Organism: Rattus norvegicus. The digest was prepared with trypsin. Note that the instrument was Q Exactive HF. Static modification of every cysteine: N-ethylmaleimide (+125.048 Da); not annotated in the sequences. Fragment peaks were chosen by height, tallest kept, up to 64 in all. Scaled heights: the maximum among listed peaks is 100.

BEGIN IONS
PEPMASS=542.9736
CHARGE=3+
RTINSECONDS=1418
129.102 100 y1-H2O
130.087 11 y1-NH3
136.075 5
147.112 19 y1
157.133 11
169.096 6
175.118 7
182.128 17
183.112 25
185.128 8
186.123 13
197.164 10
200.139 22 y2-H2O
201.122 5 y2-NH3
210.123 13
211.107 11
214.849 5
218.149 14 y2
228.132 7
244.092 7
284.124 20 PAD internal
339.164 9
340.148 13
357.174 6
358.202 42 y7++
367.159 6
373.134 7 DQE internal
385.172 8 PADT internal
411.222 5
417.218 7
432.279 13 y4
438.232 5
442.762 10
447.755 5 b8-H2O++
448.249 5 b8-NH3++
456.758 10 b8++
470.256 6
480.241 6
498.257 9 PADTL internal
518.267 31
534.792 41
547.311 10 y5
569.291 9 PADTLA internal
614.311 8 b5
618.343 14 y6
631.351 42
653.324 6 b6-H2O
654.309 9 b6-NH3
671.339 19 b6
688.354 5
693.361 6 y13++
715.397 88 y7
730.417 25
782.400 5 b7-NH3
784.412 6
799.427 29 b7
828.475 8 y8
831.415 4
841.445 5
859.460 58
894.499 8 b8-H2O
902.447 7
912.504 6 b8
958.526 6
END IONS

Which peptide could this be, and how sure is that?
KIDQEGKIPADTLAK
How sure: 0.99
Probable co-eluting peptide: QVEVLTNQR [z=2] - y1 175.118, b2 228.132, b3 357.174, y3 417.218, y4 518.267, y5 631.351, y6 730.417, b7 784.412, y7 859.460, y8 958.526